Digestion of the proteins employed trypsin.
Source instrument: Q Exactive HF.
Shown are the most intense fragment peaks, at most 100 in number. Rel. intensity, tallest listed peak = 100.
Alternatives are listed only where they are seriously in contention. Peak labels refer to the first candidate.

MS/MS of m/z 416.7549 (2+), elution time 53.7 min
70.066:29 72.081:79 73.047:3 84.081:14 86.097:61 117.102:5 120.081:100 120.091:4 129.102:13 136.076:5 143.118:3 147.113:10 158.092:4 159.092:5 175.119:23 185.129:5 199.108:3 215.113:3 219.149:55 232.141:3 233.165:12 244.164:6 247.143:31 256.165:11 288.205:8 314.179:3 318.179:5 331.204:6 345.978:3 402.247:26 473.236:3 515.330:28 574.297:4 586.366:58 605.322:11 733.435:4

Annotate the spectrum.
175.119 (y1 +R), 232.141 (y2 +G), 331.204 (y3 +V), 402.247 (y4 +A), 515.330 (y5 +L), 586.366 (y6 +A), 733.435 (y7 +F), 247.143 (b2 +VF), 318.179 (b3 +A), 158.092 (y1-NH3), 215.113 (y2-NH3), 314.179 (y3-NH3), 219.149 (a2), 185.129 (internal AL), 256.165 (internal ALA), 72.081 (V immonium), 86.097 (L/I immonium), 120.081 (F immonium)

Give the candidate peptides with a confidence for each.
VFALAVGR
Est. probability: 99%